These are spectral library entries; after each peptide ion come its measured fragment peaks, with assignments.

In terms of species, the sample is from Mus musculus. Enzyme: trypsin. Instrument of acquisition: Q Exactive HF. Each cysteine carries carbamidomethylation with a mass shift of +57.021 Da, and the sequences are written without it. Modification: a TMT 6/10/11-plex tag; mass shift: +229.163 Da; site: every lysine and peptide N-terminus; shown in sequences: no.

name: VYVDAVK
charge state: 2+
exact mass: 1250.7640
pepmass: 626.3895
#Peak m/z	Int.	ion
120.081	216
136.076	145	immonium Y
158.092	43
173.150	59
175.119	102
176.160	44
185.092	77
186.153	65
188.160	67
212.928	71
213.087	97
217.133	42
229.167	51
230.170	999	tag ion
248.181	60
262.150	41
301.243	152	a1
329.238	201	b1
343.254	36
361.201	53
376.275	400	y1
386.259	74
447.312	50
455.213	32
457.333	39	y2-H2O
475.344	61	y2
483.724	92
489.359	57
492.302	157	b2
526.269	54
546.381	185	y3
591.272	40
591.371	56	b3
612.330	47
661.408	43	y4
706.397	215	b4
760.476	40	y5
777.433	80	b5
923.540	73	y6
1094.649	48
Certainty: high, 99%